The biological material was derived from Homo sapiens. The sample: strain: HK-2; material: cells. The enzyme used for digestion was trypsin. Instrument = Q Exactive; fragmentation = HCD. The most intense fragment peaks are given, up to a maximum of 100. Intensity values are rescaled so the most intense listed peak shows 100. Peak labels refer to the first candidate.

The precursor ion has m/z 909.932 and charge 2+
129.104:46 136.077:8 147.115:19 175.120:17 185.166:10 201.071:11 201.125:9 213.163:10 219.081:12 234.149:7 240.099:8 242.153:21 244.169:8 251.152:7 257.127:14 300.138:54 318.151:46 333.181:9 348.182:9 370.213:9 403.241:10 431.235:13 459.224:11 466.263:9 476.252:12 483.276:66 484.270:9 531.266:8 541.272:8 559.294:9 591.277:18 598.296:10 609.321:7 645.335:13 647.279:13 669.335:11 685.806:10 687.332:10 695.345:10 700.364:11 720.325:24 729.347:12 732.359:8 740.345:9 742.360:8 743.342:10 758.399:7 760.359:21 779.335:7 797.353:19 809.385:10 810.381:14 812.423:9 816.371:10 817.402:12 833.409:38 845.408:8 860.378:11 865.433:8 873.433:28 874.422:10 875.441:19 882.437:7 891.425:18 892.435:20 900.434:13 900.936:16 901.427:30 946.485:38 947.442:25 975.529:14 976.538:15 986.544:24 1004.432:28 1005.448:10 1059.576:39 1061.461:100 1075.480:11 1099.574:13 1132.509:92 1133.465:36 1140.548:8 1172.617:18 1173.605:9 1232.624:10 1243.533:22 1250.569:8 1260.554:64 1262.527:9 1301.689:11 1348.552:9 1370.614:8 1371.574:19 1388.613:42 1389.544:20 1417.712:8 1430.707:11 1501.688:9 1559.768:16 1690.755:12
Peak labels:
- 175.12: y1 +R
- 483.28: y5
- 598.30: y6 +D
- 729.35: y7 +M
- 860.38: y8 +M
- 1004.43: y10 +GS
- 1061.46: y11 +G
- 1132.51: y12 +A
- 1260.55: y13 +Q
- 1388.61: y14 +Q
- 1501.69: y15 +L
- 219.08: b2 +MS
- 318.15: b3 +V
- 431.24: b4 +L
- 559.29: b5 +Q
- 758.40: b7 +QA
- 1243.53: y13-NH3
- 1370.61: y14-H2O
- 1371.57: y14-NH3
- 685.81: y14-H2O^2
- 742.36: y15-H2O^2
- 201.07: b2-H2O
- 300.14: b3-H2O
- 541.27: b5-H2O
- 669.34: b6-H2O
- 403.24: a4
- 900.94: prec-H2O^2
- 901.43: prec-NH3^2
- 257.13: QAG internal
- 370.21: LQQ internal
Possible identities:
1) MSVLQQAGGSMMDGPGPR, confident
Chemical formula: C73H123N23O25S3
Matched intensity: 44%
Measured neutral mass: 1817.849 Da
Termini: one end was not made by the enzyme
Order not fixed by the main ion series: M1-S2, G9-S10, G14-P17